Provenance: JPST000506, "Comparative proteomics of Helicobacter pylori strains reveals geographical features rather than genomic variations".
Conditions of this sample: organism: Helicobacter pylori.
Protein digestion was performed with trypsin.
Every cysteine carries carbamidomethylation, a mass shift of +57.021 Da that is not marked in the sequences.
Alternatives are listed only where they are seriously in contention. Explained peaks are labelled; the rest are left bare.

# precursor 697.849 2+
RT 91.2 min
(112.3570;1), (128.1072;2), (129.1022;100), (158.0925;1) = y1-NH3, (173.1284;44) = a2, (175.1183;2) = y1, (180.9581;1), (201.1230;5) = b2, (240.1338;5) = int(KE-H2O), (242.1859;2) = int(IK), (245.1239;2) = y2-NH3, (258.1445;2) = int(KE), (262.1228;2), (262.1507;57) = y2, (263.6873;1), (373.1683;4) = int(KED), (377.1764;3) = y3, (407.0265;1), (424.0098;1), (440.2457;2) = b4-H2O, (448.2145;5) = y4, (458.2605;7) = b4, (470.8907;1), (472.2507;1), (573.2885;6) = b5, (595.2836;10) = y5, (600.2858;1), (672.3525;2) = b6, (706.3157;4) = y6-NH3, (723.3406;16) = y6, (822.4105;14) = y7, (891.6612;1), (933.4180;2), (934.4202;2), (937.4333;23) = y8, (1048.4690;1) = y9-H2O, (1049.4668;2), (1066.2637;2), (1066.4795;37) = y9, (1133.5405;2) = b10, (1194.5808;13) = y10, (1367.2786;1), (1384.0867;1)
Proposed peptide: SIKEDVQFADSR
Confidence: near certain, 99%
PTMs: none
Elemental formula: C59H95N17O22
Monoisotopic mass: 1393.6838 Da
Explained intensity: 68%
Cleavages seen: 10 of 11
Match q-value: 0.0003
Protein match: Urease subunit beta (ureB, P69996)
Position in protein: 327-338
Organism: Helicobacter pylori
Residues the ladder does not order: S1-I2